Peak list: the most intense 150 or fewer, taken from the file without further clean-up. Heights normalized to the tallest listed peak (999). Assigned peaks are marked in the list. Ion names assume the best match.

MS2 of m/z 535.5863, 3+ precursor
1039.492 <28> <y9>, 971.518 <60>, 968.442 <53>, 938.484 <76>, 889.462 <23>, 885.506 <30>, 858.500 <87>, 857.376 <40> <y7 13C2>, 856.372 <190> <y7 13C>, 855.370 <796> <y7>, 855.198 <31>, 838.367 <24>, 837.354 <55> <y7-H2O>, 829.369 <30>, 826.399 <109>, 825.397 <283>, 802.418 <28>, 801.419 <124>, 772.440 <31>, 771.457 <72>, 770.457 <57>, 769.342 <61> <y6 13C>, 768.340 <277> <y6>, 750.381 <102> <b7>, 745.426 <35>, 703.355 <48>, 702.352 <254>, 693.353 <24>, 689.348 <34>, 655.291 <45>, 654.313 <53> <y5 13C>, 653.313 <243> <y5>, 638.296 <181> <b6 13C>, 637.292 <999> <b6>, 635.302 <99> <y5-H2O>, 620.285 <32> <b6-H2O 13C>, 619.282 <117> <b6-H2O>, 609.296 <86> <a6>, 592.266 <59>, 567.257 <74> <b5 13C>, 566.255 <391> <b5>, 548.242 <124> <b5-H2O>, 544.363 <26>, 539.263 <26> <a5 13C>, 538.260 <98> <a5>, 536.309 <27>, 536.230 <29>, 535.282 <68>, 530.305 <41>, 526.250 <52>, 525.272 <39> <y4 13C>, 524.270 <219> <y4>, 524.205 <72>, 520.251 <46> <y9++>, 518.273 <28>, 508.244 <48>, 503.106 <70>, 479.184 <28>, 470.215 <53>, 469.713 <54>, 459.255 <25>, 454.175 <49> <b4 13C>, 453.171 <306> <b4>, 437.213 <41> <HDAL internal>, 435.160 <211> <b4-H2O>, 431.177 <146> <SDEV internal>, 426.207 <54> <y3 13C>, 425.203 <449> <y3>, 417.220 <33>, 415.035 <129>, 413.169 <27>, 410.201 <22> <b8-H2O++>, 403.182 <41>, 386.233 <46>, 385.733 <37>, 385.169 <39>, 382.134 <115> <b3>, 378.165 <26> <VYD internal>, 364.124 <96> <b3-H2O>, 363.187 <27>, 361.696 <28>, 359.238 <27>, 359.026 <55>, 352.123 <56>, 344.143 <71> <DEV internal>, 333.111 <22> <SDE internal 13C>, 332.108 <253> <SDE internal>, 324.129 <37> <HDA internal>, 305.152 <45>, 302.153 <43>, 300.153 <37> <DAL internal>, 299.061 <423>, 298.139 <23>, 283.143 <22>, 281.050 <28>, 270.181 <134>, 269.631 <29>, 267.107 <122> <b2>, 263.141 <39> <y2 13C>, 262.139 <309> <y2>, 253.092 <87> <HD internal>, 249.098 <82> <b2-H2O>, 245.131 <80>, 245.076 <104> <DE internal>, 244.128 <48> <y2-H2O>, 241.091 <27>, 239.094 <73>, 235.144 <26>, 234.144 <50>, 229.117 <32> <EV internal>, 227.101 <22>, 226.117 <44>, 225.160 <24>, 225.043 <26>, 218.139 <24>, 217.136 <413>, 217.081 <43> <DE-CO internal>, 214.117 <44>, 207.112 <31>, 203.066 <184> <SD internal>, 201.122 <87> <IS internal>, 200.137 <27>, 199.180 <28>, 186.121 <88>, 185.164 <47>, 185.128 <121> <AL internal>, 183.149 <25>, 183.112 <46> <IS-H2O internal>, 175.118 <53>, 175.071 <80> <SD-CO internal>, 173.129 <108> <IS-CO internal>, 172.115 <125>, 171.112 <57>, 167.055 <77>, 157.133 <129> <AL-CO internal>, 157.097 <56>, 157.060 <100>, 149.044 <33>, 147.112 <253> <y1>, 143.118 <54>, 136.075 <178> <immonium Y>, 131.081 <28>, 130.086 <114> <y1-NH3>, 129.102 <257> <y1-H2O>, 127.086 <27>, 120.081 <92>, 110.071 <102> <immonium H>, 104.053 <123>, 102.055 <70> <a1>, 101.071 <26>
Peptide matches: {"EHDALAISDEVYDK": "very high, 99%"}
Calculated monoisotopic mass: 1603.7366 Da | Mass error: +0.3 ppm | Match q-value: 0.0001 | Source protein: Aminotransferase class I/classII large domain-containing protein (AXG93_3253s1180, A0A176WRZ8) | Residues: 281-294 | Taxon: Marchantia polymorpha
Probable co-eluting peptide: VGLVGDLANGR, charge 2, m/z 535.80; its peaks: 157.097 b2, 175.118 y1, 270.181 b3, 417.220 y4, 530.305 y5, 702.352 y7, 801.419 y8, 971.518 y10

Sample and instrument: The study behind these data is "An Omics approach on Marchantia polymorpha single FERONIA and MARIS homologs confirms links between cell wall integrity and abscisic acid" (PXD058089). The material is from Marchantia polymorpha. Sample conditions: run type: fraction series; material: thallus with rhizoids; pooled conditions: Tak-1, Tak-2, Mpfer-1, Mpmri-1; extract: strong cation exchange fractionation; fraction: SCX fraction 6. Digestion enzyme: trypsin. MS2 spectra: HCD, acquired on Q Exactive Plus.